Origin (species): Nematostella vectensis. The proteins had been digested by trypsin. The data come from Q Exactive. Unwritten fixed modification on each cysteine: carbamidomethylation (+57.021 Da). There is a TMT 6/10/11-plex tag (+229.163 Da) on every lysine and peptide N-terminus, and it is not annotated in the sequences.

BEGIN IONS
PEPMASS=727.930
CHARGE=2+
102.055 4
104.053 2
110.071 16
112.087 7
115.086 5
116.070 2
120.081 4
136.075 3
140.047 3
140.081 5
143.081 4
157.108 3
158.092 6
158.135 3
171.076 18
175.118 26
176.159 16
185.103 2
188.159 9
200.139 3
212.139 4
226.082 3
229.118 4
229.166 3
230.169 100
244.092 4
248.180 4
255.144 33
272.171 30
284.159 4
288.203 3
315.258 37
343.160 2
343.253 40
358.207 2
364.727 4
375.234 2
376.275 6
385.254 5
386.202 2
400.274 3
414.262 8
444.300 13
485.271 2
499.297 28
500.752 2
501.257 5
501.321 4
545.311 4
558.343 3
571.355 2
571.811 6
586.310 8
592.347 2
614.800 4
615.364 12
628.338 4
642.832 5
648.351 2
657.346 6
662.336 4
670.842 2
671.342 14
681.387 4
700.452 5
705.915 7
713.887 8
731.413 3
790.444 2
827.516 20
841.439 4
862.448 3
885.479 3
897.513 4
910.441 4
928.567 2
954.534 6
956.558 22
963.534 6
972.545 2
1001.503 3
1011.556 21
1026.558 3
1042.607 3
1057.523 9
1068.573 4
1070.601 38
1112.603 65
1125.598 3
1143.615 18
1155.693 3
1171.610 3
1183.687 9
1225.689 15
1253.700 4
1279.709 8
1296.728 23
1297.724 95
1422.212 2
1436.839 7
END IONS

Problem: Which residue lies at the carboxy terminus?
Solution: R, arginine.

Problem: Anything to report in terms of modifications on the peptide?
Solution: No, none.

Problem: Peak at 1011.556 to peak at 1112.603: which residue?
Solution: Gap of 101.047 observed, consistent with residue mass 101.048 for threonine (T).

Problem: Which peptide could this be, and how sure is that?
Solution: ITGGGLVENIPR, very strong

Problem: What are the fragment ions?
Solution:
ion	m/z
y1	175.118
y2	272.171
y3	385.254
y4	499.297
y5	628.338
y8	897.513
y9	954.534
y10	1011.556
y11	1112.603
b1	343.253
b2	444.300
b3	501.321
b4	558.343
b5	615.364
b7	827.516
b8	956.558
b9	1070.601
b10	1183.687
y1-H2O	157.108
y1-NH3	158.092
y2-NH3	255.144
a1	315.258
a8	928.567
a9	1042.607
a10	1155.693
internal EN-H2O	226.082
internal VE	229.118
internal EN	244.092
internal VEN	343.160
immonium E	102.055
immonium R-NH3	112.087
cleaved tag	230.169

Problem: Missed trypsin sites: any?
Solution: It has none.

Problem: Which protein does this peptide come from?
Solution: Trifunctional purine biosynthetic protein adenosine-3 (NEMVEDRAFT_v1g114087, A7SD96), residues 689 to 700.